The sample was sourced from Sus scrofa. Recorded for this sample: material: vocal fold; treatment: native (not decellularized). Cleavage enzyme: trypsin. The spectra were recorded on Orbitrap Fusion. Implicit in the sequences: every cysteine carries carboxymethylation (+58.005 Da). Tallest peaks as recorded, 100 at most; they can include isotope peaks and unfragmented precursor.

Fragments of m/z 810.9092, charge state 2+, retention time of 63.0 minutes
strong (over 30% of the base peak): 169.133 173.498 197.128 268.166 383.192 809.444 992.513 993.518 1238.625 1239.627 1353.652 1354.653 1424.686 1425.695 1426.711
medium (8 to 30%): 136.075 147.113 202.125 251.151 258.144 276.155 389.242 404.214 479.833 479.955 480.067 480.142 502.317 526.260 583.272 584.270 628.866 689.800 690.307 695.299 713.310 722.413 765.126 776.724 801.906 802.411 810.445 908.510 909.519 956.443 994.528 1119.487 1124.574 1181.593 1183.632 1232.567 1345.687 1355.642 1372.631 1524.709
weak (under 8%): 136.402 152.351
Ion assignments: 147.113 (y1 +K); 276.155 (y2 +E); 389.242 (y3 +L); 502.317 (y4 +I); 722.413 (y6 +GY); 908.510 (y8 +VS); 1124.574 (y10 +SE); 1181.593 (y11 +G); 1238.625 (y12 +G); 1353.652 (y13 +D); 1424.686 (y14 +A); 197.128 (b2 +PV); 268.166 (b3 +A); 383.192 (b4 +D); 584.270 (b7 +GGS); 713.310 (b8 +E); 956.443 (b11 +VSG); 1119.487 (b12 +Y); 1232.567 (b13 +I); 1345.687 (b14 +L); 258.144 (y2-H2O); 695.299 (b8-H2O); 169.133 (a2); 801.906 (parent-H2O 2+); 802.411 (parent-NH3 2+); 136.075 (imm. Y); 909.519 (y8 isotope); 1239.627 (y12 isotope); 1354.653 (y13 isotope); 1425.695 (y14 isotope); 1426.711 (y14 2nd isotope)
Best candidate: PVADGGSEVSGYILEK - 0.99
PTMs: none | Chemical formula: C71H113N17O26 | Error: -0.3 ppm | Matched intensity: 60% | Neutral mass: 1619.804 Da